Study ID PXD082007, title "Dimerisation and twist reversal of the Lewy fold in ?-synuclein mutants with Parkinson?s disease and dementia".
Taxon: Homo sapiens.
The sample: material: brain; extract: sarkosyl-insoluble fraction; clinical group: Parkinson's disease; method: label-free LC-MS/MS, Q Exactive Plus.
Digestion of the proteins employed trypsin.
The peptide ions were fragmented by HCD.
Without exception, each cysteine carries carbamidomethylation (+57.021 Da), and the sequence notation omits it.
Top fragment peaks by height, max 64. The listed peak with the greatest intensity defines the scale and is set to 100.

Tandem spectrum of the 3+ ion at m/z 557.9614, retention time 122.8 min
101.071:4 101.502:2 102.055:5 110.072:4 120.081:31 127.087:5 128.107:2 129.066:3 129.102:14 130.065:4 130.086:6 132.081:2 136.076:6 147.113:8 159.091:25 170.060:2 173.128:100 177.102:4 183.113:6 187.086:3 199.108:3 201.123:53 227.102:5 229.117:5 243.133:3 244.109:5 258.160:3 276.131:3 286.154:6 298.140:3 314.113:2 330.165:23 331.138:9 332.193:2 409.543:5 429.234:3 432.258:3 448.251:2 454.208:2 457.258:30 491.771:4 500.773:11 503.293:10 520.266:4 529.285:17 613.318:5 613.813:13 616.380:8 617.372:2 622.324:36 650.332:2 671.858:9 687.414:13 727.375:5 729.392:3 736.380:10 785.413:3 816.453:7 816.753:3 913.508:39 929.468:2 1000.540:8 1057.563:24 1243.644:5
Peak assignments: {"y1 +K": 147.11, "y3 +RE": 432.26, "y4 +A": 503.29, "y5 +L": 616.38, "y6 +A": 687.41, "y7 +E": 816.45, "y8 +P": 913.51, "y8++": 457.26, "y9 +S": 1000.54, "y9++": 500.77, "y10 +G": 1057.56, "y10++": 529.29, "y11 +W": 1243.64, "y11++": 622.32, "y12++ +V": 671.86, "y13++ +E": 736.38, "b2 +SL": 201.12, "b3 +E": 330.17, "b4 +V": 429.23, "y1-H2O": 129.10, "y1-NH3": 130.09, "y8-H2O++": 448.25, "y9-H2O++": 491.77, "y11-H2O++": 613.32, "y11-NH3++": 613.81, "y13-H2O++": 727.38, "b2-H2O": 183.11, "a2": 173.13, "internal PE-CO": 199.11, "internal PE": 227.10, "internal EV": 229.12, "internal LE": 243.13, "internal WG": 244.11, "internal VW-CO": 258.16, "internal VW": 286.15, "internal PEA": 298.14, "internal WGS": 331.14, "E immonium": 102.06, "W immonium": 159.09}
Plausible peptides:
* SLEVWGSPEALAREK (prob. 99%)
Calculated mass: 1670.8628 Da
Precursor mass error: -0.2 ppm
Matched intensity: 83%
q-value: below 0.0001
Source protein: Proton-coupled zinc antiporter SLC30A9, mitochondrial (SLC30A9, Q6PML9)
Organism: Homo sapiens
Precursor neutral mass: 1670.862 Da
Order not shown by the fragments: S1-L2, R13-E14